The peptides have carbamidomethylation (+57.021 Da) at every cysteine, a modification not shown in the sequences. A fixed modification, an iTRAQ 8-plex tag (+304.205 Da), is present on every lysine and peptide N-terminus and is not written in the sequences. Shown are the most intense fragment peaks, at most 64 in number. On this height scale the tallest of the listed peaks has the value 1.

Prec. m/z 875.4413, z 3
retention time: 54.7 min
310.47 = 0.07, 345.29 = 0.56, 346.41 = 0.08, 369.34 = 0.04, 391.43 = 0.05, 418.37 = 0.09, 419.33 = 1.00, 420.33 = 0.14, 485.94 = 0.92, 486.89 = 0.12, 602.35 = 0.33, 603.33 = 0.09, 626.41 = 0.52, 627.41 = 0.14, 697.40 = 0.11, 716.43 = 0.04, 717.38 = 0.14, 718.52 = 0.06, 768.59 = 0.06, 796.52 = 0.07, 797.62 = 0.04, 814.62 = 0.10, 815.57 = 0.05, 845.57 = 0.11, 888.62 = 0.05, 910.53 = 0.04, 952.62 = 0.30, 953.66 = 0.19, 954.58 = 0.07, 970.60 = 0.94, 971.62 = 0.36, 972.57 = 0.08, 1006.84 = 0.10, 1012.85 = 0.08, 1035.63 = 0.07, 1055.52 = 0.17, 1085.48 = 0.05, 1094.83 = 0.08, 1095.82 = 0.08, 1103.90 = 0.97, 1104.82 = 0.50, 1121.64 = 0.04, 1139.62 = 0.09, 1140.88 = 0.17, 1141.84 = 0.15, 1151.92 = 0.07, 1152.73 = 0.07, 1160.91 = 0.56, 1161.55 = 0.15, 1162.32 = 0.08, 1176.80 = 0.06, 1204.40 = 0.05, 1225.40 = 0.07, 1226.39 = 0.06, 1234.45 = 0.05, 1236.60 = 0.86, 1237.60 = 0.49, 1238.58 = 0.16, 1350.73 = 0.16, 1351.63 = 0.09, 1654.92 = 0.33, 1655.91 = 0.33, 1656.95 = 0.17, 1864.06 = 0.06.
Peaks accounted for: {"y3+": 345.29, "a1+": 391.43, "b1+": 419.33, "b1+ isotope": 420.33, "y9++": 485.94, "y6+": 602.35, "y6+ isotope": 603.33, "y7+": 717.38, "y7+ isotope": 718.52, "b6+": 888.62, "y9+": 970.60, "y9+ isotope": 971.62, "y18++": 1006.84, "b7+": 1035.63, "y10+": 1085.48, "y20-H2O++": 1094.83, "y20++": 1103.90, "b18++": 1140.88, "b12+": 1654.92, "b12+ isotope": 1655.91}
Candidate sequences:
1. NPPGFAFVEFEDPRDAADAVR [99%]
Mods: only the fixed ones
Calculated mass: 2623.2974 Da
Precursor mass error: +1.8 ppm
Bonds covered: 9 of 20

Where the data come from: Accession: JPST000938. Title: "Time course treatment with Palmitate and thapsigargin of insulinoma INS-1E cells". Sample organism: Rattus rattus. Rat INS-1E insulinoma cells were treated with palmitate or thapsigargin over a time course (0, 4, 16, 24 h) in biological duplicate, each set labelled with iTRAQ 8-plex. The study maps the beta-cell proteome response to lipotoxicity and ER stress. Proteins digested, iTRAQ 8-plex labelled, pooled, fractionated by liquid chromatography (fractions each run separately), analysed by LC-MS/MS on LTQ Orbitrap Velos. Experimental condition: material: INS-1E insulinoma cells; strain: INS-1E. Digested with trypsin. Fragmentation was carried out by CID, with LTQ Orbitrap Velos as the instrument. Fragment m/z values are accurate only to about 0.5.